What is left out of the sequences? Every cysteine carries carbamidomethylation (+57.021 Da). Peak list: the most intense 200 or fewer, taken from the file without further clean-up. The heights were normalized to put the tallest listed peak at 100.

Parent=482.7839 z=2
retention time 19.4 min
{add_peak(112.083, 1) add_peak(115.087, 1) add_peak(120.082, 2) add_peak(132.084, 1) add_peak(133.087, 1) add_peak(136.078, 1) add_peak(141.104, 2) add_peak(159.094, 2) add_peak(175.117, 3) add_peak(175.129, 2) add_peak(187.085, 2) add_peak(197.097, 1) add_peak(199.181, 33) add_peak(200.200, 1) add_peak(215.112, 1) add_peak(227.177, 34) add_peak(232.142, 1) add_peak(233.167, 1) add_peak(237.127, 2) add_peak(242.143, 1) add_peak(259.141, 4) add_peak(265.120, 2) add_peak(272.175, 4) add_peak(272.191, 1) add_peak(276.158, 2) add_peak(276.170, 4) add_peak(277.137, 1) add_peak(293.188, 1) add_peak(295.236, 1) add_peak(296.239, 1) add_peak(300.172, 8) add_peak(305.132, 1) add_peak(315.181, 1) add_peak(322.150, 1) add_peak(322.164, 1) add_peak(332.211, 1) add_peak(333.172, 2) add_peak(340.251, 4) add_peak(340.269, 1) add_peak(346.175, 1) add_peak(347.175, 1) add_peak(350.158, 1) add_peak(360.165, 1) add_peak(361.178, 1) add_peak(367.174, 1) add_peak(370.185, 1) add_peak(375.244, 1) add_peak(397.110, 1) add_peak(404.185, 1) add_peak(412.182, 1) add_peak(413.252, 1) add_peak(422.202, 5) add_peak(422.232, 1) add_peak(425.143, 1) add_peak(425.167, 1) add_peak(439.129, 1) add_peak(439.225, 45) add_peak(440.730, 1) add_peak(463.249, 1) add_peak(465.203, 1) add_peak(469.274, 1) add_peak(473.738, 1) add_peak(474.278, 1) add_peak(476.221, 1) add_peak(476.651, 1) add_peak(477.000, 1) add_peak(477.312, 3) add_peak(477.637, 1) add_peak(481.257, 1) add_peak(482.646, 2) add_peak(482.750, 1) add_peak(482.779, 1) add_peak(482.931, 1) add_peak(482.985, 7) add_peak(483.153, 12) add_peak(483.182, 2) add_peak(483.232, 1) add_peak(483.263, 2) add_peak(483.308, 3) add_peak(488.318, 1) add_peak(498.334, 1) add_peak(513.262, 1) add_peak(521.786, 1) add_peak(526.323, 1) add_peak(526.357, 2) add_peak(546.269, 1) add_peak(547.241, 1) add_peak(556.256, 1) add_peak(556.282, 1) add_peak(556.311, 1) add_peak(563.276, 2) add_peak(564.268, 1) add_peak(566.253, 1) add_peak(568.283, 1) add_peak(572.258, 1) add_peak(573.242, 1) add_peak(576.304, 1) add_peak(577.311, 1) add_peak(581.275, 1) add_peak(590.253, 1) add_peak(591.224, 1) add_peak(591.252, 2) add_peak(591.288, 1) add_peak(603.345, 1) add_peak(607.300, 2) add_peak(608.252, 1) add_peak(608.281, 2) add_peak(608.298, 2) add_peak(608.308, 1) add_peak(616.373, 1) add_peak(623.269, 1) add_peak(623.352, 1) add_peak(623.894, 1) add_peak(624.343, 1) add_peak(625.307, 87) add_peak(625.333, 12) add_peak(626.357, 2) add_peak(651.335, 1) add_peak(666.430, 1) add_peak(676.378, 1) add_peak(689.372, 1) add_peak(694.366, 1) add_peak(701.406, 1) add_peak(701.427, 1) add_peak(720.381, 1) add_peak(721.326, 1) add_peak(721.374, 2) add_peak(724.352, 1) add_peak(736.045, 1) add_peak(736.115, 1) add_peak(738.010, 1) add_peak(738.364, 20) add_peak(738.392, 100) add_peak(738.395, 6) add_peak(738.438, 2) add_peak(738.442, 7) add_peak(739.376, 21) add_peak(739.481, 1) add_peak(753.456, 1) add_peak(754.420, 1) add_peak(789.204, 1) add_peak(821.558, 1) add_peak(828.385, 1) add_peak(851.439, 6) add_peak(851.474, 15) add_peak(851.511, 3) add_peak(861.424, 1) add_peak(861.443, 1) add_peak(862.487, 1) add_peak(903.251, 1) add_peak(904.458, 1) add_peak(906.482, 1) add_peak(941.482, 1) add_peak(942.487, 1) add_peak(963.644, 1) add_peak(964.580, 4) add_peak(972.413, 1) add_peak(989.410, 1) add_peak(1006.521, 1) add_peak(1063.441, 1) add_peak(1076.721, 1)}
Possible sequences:
* LLIWYTR 99%
Elemental formula: C48H73N11O10; Theoretical neutral mass: 963.5542 Da; Mass error: -1.0 ppm; Matched intensity: 61%; Bonds covered: 6 of 6; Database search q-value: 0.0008; Species: Penaeus vannamei; Stretches of unproven order: none
Peak identities:
175.117: y1
276.170: y2
439.225: y3
625.307: y4
738.392: y5
851.474: y6
227.177: b2
259.141: y2-NH3
422.202: y3-NH3
607.300: y4-H2O
608.281: y4-NH3
720.381: y5-H2O
721.374: y5-NH3
199.181: a2
474.278: precursor-NH3++
482.779: precursor++
413.252: internal LIW
136.078: immonium Y
159.094: immonium W

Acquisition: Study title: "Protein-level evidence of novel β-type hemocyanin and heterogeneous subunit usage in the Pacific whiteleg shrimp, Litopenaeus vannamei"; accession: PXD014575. The sample was obtained from Penaeus vannamei. Sample details: material: hemolymph. Enzyme used for proteolysis: trypsin. The spectra were recorded on TripleTOF 5600.